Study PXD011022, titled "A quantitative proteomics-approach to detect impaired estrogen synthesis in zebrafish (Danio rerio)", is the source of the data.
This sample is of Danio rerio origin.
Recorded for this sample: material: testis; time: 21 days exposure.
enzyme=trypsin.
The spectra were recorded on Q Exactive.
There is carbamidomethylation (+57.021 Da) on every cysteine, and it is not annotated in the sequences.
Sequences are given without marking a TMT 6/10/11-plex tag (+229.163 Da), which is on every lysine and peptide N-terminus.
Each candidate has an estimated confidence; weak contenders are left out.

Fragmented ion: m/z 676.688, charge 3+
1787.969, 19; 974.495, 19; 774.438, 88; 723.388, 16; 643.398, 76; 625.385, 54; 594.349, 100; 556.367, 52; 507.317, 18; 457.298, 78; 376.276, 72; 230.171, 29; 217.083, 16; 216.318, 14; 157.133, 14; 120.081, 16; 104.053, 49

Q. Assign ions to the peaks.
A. 376.276 [y1 +K] | 507.317 [y2 +M] | 594.349 [y3 +S] | 723.388 [y4 +E] | 457.298 [b2 +NL] | 556.367 [b3 +V] | 643.398 [b4 +S] | 774.438 [b5 +M] | 625.385 [b4-H2O] | 974.495 [b7-H2O] | 217.083 [int SE] | 104.053 [imm(M)] | 230.171 [intact tag]

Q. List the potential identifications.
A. NLVSMMSEALESMK [high, 99%]

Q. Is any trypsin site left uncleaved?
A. No, none.